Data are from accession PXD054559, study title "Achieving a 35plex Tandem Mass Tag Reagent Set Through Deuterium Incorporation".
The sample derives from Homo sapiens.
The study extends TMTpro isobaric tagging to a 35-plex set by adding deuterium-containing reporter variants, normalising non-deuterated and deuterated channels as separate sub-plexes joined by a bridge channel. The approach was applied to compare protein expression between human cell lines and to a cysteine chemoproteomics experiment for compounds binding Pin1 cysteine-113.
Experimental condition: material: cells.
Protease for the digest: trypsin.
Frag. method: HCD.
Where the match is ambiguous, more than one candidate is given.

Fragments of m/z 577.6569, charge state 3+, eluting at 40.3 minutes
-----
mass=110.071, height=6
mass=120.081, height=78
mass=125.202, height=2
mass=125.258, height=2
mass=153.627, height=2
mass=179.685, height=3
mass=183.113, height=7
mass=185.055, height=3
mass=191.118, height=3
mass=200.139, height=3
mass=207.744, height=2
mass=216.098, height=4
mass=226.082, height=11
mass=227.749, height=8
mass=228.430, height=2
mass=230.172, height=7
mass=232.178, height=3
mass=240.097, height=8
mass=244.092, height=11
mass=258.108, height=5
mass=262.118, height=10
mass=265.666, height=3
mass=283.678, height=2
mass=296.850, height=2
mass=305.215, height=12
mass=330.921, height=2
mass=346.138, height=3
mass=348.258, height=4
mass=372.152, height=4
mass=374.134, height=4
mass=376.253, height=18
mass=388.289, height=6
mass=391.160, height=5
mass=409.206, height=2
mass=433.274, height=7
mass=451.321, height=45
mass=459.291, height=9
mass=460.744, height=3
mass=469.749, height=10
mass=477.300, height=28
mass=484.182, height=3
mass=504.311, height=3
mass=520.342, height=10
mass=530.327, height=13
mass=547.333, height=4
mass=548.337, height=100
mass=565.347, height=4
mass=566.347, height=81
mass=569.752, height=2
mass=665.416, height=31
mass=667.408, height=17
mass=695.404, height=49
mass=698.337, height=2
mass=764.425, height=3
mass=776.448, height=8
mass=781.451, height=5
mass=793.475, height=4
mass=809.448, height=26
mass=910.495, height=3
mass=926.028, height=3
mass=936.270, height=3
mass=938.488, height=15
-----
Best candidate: [+304.2071]-ATAFNEQVDK[+304.2071] - 0.99
Formula: C64[13C]14H125N15[15N]4O24 | Mass error: -0.4 ppm | Cleavages seen: 9 of 9 | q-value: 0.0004 | Source protein: Replication protein A 70 kDa DNA-binding subunit (RPA1, P27694) | Position in protein: 235-244 | Species: Homo sapiens | Observed mass: 1729.949 Da | Order not fixed by the main ion series: none
Peaks accounted for:
-----
mass=110.071, height=6 (unassigned)
mass=120.081, height=78 (immonium F)
mass=125.202, height=2 (unassigned)
mass=125.258, height=2 (unassigned)
mass=153.627, height=2 (unassigned)
mass=179.685, height=3 (unassigned)
mass=183.113, height=7 (unassigned)
mass=185.055, height=3 (unassigned)
mass=191.118, height=3 (unassigned)
mass=200.139, height=3 (unassigned)
mass=207.744, height=2 (unassigned)
mass=216.098, height=4 (NE-CO internal)
mass=226.082, height=11 (NE-H2O internal)
mass=227.749, height=8 (unassigned)
mass=228.430, height=2 (unassigned)
mass=230.172, height=7 (unassigned)
mass=232.178, height=3 (unassigned)
mass=240.097, height=8 (EQ-H2O internal)
mass=244.092, height=11 (NE internal)
mass=258.108, height=5 (EQ internal)
mass=262.118, height=10 (FN internal)
mass=265.666, height=3 (unassigned)
mass=283.678, height=2 (y2²⁺)
mass=296.850, height=2 (unassigned)
mass=305.215, height=12 (tag ion)
mass=330.921, height=2 (unassigned)
mass=346.138, height=3 (unassigned)
mass=348.258, height=4 (a1)
mass=372.152, height=4 (NEQ internal)
mass=374.134, height=4 (unassigned)
mass=376.253, height=18 (b1)
mass=388.289, height=6 (unassigned)
mass=391.160, height=5 (FNE internal)
mass=409.206, height=2 (unassigned)
mass=433.274, height=7 (unassigned)
mass=451.321, height=45 (y1)
mass=459.291, height=9 (b2-H2O)
mass=460.744, height=3 (unassigned)
mass=469.749, height=10 (unassigned)
mass=477.300, height=28 (b2)
mass=484.182, height=3 (unassigned)
mass=504.311, height=3 (unassigned)
mass=520.342, height=10 (a3)
mass=530.327, height=13 (b3-H2O)
mass=547.333, height=4 (unassigned)
mass=548.337, height=100 (b3)
mass=565.347, height=4 (unassigned)
mass=566.347, height=81 (y2)
mass=569.752, height=2 (unassigned)
mass=665.416, height=31 (y3)
mass=667.408, height=17 (a4)
mass=695.404, height=49 (b4)
mass=698.337, height=2 (unassigned)
mass=764.425, height=3 (unassigned)
mass=776.448, height=8 (y4-NH3)
mass=781.451, height=5 (a5)
mass=793.475, height=4 (y4)
mass=809.448, height=26 (b5)
mass=910.495, height=3 (a6)
mass=926.028, height=3 (unassigned)
mass=936.270, height=3 (unassigned)
mass=938.488, height=15 (b6)
-----